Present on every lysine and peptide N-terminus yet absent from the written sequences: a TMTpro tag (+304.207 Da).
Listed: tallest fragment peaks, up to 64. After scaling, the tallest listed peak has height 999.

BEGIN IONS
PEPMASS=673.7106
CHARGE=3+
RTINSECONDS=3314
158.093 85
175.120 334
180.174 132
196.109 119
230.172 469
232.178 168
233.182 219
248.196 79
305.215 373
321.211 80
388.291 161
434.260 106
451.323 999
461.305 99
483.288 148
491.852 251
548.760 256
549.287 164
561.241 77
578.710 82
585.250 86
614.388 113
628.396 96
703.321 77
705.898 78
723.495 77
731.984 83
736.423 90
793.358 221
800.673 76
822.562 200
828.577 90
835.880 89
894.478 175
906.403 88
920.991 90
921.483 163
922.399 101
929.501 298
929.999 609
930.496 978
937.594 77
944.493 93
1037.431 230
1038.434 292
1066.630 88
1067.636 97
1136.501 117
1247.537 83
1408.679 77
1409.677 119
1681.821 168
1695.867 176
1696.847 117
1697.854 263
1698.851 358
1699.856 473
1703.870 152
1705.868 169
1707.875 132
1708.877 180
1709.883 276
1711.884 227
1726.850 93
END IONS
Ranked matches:
  EDEDEDVKK (near certain, 99%)
PTMs: only the fixed ones
Molecular formula: C68[13C]21H146N14[15N]6O31
Error: +5.5 ppm
Matched intensity: 23%
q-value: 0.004
Precursor neutral mass: 2018.110 Da
Residues the ladder does not order: E3-D4
Interpreted peaks: y1 (451.323) | intact tag (305.215) | b6 isotope (1038.434) | y3++ (491.852) | b6 (1037.431) | b4 (793.358) | b2 (549.287) | b7 (1136.501) | b1 (434.260) | b5 (922.399)

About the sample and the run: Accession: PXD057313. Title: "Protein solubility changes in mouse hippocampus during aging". The sample was taken from Mus musculus. The sample: run type: fraction series; material: hippocampus; fraction: 20. Protease used: trypsin. For these measurements the instrument was Orbitrap Exploris 480 and fragmentation was done by HCD.